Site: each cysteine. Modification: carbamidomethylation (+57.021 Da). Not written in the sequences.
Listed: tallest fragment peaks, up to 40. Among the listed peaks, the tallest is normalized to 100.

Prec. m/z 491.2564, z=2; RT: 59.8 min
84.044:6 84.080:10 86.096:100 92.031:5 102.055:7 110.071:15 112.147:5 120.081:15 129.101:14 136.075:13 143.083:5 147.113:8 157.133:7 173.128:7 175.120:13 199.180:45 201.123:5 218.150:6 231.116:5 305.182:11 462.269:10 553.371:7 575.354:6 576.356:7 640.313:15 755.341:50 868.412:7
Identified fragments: 86.096 imm(L/I), 755.341 y7, 199.180 a2, 640.313 y6, 120.081 imm(F), 129.101 y1-H2O, 305.182 y3, 84.080 imm(K-NH3), 147.113 y1, 218.150 y2, 201.123 y2-NH3
Putative peptide: LIDFGMSAK [very high]
Matched intensity: 69% | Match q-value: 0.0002 | Protein: non-specific serine/threonine protein kinase (TGME49_235750, A0A125YXB2) | Species: Toxoplasma gondii | Neutral mass: 980.498 Da | Order taken from the database: F4-M6

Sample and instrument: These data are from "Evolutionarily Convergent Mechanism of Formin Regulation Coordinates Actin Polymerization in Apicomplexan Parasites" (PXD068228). The sample was prepared from Toxoplasma gondii ME49. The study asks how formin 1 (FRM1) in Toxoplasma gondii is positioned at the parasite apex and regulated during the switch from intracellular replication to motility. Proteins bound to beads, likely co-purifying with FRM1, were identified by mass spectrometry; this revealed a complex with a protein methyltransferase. Conditions of this sample: strain: ME49; extract: in-gel tryptic digest. Digestion was done with trypsin. Measured on Orbitrap Eclipse.